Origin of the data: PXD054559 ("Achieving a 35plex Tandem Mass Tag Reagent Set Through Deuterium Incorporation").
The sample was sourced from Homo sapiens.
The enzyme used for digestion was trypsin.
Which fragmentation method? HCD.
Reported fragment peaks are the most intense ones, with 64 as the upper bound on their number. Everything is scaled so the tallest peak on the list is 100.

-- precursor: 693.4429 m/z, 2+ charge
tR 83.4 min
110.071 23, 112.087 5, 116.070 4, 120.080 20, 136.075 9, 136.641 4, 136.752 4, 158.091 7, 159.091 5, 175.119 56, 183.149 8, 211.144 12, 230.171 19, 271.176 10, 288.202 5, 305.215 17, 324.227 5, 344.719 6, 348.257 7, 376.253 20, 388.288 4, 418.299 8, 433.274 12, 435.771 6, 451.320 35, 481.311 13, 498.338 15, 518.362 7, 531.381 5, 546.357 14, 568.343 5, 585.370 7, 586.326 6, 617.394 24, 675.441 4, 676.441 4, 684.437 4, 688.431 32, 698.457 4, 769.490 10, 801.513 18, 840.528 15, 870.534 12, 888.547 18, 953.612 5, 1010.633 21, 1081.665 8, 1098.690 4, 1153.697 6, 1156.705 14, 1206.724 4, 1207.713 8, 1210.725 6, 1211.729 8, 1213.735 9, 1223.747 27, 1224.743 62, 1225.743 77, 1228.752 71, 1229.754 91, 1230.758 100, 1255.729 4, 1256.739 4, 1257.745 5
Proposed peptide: (tmtpro)-AGLAALSPLLR, very high, 99%
Mass error: -1.0 ppm
Explained intensity: 35%
Backbone bonds with an ion: 9 of 10
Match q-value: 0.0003
From protein: Isoform 3 of 4-trimethylaminobutyraldehyde dehydrogenase (ALDH9A1, P49189-3)
Assigned peaks:
imm. R-NH3	112.09
y1-NH3+	158.09
y1+	175.12
y2-NH3+	271.18
y2+	288.20
whole tag	305.22
int PLL	324.23
a1+	348.26
b1+	376.25
b2+	433.27
y4-NH3+	481.31
y4+	498.34
a3+	518.36
b3+	546.36
y5-NH3+	568.34
y5+	585.37
b4+	617.39
precursor-H2O++	684.44
b5+	688.43
y6+	698.46
y7+	769.49
b6+	801.51
y8+	840.53
b7-H2O+	870.53
b7+	888.55
y9+	953.61
y10+	1010.63
b9+	1098.69